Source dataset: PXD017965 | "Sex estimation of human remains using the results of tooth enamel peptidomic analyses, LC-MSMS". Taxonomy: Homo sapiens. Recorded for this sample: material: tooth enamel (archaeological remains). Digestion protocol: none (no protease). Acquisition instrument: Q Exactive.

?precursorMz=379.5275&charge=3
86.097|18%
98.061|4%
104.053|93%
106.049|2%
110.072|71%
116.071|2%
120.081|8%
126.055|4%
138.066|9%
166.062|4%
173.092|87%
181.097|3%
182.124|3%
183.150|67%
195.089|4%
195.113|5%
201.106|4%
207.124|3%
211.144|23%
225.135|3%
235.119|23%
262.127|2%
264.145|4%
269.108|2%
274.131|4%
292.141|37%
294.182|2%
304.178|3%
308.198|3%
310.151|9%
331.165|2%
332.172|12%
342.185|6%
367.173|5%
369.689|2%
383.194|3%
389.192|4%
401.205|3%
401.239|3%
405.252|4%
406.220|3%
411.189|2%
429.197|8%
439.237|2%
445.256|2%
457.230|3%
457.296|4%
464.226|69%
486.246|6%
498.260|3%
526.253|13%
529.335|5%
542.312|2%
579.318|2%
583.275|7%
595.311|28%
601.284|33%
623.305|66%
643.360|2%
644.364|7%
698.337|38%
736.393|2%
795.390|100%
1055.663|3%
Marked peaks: 795.390 (y8), 104.053 (M immonium), 173.092 (y2), 110.072 (H immonium), 464.226 (y5), 183.150 (internal PL-CO), 623.305 (internal PPHPGH), 698.337 (y7), 292.141 (y3-H2O), 601.284 (y6), 235.119 (internal PH), 211.144 (internal PL), 86.097 (L/I immonium), 526.253 (internal PHPGH), 332.172 (internal PPH), 310.151 (y3), 429.197 (internal HPGH), 486.246 (internal PPHPG), 342.185 (b3), 367.173 (y4), 195.113 (internal PP), 201.106 (a2), 195.089 (internal GH), 389.192 (internal PHPG), 405.252 (internal PLPP), 308.198 (internal PLP), 207.124 (internal PH-CO), 542.312 (internal PLPPH), 439.237 (b4), 445.256 (internal LPPH)
Top candidate: MPLPPHPGHPG
Estimated probability: 99%
Modifications: none; Monoisotopic mass: 1135.5597 Da; Explained intensity: 85%; Cleavages seen: 7 of 10; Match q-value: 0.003; Order not shown by the fragments: M1-L3, P10-G11